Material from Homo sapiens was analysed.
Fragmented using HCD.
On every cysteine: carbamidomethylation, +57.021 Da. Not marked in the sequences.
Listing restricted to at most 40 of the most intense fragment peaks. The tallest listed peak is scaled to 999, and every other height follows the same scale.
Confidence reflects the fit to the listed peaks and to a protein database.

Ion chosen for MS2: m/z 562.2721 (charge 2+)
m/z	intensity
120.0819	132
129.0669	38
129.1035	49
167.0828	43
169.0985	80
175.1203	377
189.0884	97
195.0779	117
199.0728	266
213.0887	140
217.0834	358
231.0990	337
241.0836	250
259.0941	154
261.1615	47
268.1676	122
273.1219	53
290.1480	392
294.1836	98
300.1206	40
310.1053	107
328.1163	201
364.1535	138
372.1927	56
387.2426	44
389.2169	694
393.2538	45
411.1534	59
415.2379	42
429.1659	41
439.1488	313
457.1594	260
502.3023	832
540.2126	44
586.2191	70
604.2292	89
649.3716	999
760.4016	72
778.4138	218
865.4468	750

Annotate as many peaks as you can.
175.1203 (y1), 290.1480 (y2), 389.2169 (y3), 502.3023 (y4), 649.3716 (y5), 778.4138 (y6), 865.4468 (y7), 259.0941 (b2), 273.1219 (y2-17), 372.1927 (y3-17), 760.4016 (y6-18), 241.0836 (b2-18), 328.1163 (b3-18), 457.1594 (b4-18), 604.2292 (b5-18), 231.0990 (a2), 189.0884 (internal ES-28), 199.0728 (internal ES-18), 217.0834 (internal ES), 261.1615 (internal FL), 364.1535 (internal SEF), 120.0819 (imm. F)

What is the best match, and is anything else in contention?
{"EESEFLVDR": 0.99}